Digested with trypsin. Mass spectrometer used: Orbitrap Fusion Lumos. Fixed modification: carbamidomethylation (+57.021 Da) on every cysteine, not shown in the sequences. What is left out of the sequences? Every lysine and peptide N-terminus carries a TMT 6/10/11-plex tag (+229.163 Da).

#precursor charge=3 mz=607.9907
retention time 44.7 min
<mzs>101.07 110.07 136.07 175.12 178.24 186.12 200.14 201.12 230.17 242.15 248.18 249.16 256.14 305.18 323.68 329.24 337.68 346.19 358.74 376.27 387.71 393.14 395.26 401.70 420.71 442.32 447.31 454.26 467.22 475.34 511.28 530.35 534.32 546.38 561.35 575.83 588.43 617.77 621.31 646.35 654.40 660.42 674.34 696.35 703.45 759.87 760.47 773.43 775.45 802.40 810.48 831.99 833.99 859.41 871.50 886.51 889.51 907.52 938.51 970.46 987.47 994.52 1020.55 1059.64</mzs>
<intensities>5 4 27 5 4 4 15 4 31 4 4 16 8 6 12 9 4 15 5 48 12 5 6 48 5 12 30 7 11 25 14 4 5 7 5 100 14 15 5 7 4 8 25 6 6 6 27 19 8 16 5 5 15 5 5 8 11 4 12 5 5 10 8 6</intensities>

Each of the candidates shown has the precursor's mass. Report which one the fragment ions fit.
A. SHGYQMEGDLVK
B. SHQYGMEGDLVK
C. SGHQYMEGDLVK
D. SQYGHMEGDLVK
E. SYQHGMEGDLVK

Answer: A

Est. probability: 0.99
Peak annotations:
* 376.27 = y1
* 475.34 = y2
* 588.43 = y3
* 703.45 = y4
* 760.47 = y5
* 889.51 = y6
* 1020.55 = y7
* 454.26 = b2
* 511.28 = b3
* 256.14 = b3++
* 674.34 = b4
* 337.68 = b4++
* 802.40 = b5
* 401.70 = b5++
* 467.22 = b6++
* 617.77 = b9++
* 871.50 = y6-H2O
* 646.35 = a4
* 101.07 = immonium Q
* 110.07 = immonium H
* 136.07 = immonium Y
* 230.17 = cleaved tag